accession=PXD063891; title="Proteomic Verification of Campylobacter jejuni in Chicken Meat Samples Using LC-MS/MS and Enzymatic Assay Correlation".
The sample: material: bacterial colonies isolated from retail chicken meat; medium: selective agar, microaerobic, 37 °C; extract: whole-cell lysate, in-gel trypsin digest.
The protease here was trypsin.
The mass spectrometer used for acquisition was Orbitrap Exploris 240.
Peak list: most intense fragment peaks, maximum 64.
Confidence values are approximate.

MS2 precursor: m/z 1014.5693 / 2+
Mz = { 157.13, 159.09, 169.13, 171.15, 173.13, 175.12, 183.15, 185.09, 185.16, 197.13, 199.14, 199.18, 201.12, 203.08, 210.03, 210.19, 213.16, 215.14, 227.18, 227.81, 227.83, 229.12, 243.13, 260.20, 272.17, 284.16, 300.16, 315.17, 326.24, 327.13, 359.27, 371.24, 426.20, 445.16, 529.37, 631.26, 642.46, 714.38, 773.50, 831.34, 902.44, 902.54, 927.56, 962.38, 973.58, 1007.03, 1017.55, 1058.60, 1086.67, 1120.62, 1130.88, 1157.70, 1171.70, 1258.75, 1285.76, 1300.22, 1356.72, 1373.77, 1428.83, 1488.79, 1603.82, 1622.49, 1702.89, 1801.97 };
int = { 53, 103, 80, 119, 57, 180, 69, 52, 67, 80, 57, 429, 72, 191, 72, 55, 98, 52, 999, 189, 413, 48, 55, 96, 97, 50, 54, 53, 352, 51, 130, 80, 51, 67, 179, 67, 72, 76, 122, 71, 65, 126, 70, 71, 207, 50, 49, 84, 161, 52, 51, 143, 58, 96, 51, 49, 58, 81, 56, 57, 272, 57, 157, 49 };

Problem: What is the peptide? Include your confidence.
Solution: ILVVDDDTALAEMIGIVLK (prob. 99%)

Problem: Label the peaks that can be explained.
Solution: VV-CO internal = 171.15, LV-CO internal = 185.16, VV internal = 199.14, a2 = 199.18, LV internal = 213.16, b2 = 227.18, y2 = 260.20, b3 = 326.24, y3 = 359.27, VDDD internal = 445.16, y5 = 529.37, y6 = 642.46, y7 = 773.50, y8 = 902.54, y9 = 973.58, y10 = 1086.67, y11 = 1157.70, y12 = 1258.75, y13 = 1373.77, y14 = 1488.79, y15 = 1603.82, y16 = 1702.89, y17 = 1801.97

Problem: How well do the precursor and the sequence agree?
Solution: Theoretical m/z 1014.5685; mass error +0.8 ppm.